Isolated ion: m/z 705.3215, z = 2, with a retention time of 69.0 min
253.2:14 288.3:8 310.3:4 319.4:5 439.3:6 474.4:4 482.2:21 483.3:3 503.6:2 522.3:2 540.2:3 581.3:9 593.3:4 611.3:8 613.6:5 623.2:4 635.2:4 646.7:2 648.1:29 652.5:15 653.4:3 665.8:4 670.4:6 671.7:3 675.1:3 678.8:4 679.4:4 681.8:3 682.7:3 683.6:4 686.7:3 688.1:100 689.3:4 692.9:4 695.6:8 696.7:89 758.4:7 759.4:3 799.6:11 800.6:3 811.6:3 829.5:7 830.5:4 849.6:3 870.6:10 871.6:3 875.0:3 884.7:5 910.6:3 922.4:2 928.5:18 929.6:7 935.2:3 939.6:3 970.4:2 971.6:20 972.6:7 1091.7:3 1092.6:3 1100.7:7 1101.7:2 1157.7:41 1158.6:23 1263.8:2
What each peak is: 319.4 [y2], 482.2 [y3], 581.3 [y4], 652.5 [y5], 799.6 [y6], 870.6 [y7], 971.6 [y8], 1100.7 [y9], 1157.7 [y10], 648.1 [y11++], 253.2 [b2], 310.3 [b3], 439.3 [b4], 611.3 [b6], 758.4 [b7], 829.5 [b8], 928.5 [b9], 1091.7 [b10], 1263.8 [b11], 522.3 [b5-H2O], 593.3 [b6-H2O], 696.7 [p-H2O++], 483.3 [y3 isotope], 653.4 [y5 isotope], 759.4 [b7 isotope], 800.6 [y6 isotope], 830.5 [b8 isotope], 871.6 [y7 isotope], 929.6 [b9 isotope], 972.6 [y8 isotope], 1092.6 [b10 isotope], 1101.7 [y9 isotope], 1158.6 [y10 isotope]
Peptide: DHGETAFAVYD(cam)K, probable, 90%
Modifications: carbamidomethylation on D11; Chemical formula: C62H88N16O22; Calculated monoisotopic mass: 1408.6259 Da; Protein: Tenascin (TNC, P24821); Protein positions: 2078-2089; Residues whose order the peaks leave open: none

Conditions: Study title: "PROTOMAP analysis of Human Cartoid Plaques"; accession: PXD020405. The specimen is from Homo sapiens. Sample details: material: carotid atherosclerotic plaque tissue; clinical group: carotid atherosclerosis; method: SDS-PAGE in-gel tryptic digest, label-free LC-MS/MS; fraction: gel band 1. Protein digestion was performed with trypsin. Acquired with CID fragmentation. Fragments were measured at unit resolution, so match them within 0.5 m/z.